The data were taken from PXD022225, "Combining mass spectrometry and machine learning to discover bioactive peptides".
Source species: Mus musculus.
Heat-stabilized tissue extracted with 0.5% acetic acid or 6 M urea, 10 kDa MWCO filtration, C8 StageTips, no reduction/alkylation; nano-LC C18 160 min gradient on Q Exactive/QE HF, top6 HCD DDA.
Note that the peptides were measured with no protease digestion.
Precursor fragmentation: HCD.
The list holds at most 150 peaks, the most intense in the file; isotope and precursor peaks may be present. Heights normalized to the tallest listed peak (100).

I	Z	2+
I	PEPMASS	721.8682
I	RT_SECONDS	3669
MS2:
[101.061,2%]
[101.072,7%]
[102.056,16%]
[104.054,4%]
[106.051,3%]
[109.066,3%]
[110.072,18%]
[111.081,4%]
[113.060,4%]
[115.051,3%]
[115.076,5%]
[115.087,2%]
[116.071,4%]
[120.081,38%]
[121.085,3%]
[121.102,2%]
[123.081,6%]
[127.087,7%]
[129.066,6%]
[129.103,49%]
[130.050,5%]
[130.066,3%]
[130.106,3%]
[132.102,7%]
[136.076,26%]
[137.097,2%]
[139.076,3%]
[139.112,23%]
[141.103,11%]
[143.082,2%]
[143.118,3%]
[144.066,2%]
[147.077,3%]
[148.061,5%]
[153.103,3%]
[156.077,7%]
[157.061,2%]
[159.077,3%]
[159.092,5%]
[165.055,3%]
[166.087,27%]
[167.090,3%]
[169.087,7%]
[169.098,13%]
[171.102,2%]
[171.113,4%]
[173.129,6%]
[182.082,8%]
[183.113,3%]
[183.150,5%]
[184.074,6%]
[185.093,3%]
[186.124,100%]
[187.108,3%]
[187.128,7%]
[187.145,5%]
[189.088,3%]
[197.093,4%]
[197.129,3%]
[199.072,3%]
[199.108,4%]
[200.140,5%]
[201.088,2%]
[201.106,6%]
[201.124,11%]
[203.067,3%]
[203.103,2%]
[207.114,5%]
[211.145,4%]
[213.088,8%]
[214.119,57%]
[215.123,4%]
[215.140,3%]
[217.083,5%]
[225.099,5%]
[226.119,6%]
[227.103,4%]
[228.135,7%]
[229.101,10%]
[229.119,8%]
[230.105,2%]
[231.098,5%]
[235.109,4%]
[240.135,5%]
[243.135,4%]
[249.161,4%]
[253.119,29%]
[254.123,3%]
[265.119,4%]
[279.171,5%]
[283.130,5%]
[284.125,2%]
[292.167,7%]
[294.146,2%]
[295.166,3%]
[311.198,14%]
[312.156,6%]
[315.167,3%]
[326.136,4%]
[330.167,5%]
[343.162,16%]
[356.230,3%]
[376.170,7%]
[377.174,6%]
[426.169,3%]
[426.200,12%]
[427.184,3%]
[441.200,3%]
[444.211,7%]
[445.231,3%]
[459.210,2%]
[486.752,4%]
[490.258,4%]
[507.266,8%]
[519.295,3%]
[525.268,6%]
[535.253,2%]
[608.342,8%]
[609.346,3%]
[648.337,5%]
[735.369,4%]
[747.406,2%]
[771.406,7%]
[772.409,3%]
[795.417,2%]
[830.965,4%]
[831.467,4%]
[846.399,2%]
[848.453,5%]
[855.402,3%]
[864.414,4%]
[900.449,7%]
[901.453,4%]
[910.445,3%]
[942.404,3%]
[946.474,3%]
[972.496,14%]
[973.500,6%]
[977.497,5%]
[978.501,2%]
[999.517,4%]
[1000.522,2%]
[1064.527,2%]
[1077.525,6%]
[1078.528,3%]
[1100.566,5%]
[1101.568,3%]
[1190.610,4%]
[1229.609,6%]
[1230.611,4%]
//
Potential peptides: {"NVETVEYKNISF": "99%"}
Theoretical neutral mass: 1441.7089 Da | Intensity explained: 51% | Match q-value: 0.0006 | Order not shown by the fragments: N1-V2, K8-N9
Peaks accounted for: 166.087 y1 +F; 253.119 y2 +S; 608.342 y5 +KNI; 771.406 y6 +Y; 900.449 y7 +E; 999.517 y8 +V; 1100.566 y9 +T; 1229.609 y10 +E; 214.119 b2 +NV; 343.162 b3 +E; 444.211 b4 +T; 1077.525 b9; 1190.610 b10 +I; 235.109 y2-H2O; 197.093 b2-NH3; 326.136 b3-NH3; 426.200 b4-H2O; 427.184 b4-NH3; 525.268 b5-H2O; 186.124 a2; 315.167 a3; 173.129 int TV-CO; 183.113 int TV-H2O; 200.140 int NI-CO; 201.124 int TV; 203.103 int ET-CO; 213.088 int ET-H2O; 228.135 int NI; 229.119 int VE; 231.098 int ET; 292.167 int YK; 312.156 int VET-H2O; 330.167 int VET; 356.230 int KNI; 459.210 int ETVE; 519.295 int YKNI; 535.253 int EYKN; 102.056 imm E; 120.081 imm F; 136.076 imm Y; 121.085 imm F isotope; 167.090 y1 isotope; 187.128 a2 isotope; 215.123 b2 isotope; 254.123 y2 isotope; 609.346 y5 isotope; 772.409 y6 isotope; 901.453 y7 isotope; 1000.522 y8 isotope; 1078.528 b9 isotope; 1101.568 y9 isotope; 1230.611 y10 isotope